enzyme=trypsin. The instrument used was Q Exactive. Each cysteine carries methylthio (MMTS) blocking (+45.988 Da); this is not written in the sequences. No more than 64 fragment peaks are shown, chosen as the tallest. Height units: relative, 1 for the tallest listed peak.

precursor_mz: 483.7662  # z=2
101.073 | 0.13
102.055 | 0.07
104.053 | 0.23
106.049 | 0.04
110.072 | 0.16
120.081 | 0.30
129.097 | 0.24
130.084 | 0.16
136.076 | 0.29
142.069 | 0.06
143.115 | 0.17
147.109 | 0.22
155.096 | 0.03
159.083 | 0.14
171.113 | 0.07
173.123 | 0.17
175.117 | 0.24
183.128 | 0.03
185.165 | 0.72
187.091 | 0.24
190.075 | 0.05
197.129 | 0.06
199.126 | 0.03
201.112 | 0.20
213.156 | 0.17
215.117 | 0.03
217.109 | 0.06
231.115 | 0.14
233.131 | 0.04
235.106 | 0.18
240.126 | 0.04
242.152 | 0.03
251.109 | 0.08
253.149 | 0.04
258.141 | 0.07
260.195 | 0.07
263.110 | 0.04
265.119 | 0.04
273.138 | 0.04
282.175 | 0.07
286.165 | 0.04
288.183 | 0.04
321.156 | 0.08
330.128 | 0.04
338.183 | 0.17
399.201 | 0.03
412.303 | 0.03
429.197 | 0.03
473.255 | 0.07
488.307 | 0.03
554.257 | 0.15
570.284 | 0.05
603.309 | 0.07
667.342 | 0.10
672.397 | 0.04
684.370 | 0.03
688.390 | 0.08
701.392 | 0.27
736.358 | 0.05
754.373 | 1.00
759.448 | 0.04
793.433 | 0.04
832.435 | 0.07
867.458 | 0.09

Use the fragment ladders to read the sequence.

Precursor (2+) at m/z 483.7662: neutral mass 965.518 Da.

y ladder (C-terminus first), start = water + proton (19.018):
y1 175.117: +156.099 = R
y2 338.183: +163.066 = Y
y4 554.257: +216.074 = possibly D + T, or E + S
y5 667.342: +113.085 = L/I
y6 754.373: +87.031 = S
y7 867.458: +113.085 = L/I
Going from the last y ion to the whole peptide (MH+): 99.07 = V

So far the sequence reads VLSL<216.074>YR, with masses in place of the unread parts. I and L are not distinguished.

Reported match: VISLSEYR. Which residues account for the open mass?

216.074: SE, 216.075 by calculation
The whole peptide comes to 965.518 Da, against 965.518 measured.

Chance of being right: 0.99
Peak assignments:
m/z 102.06: imm. E
m/z 136.08: imm. Y
m/z 175.12: y(1)
m/z 185.17: a(2)
m/z 321.16: y(2)-NH3
m/z 338.18: y(2)
m/z 554.26: y(4)
m/z 667.34: y(5)
m/z 736.36: y(6)-H2O
m/z 754.37: y(6)
m/z 867.46: y(7)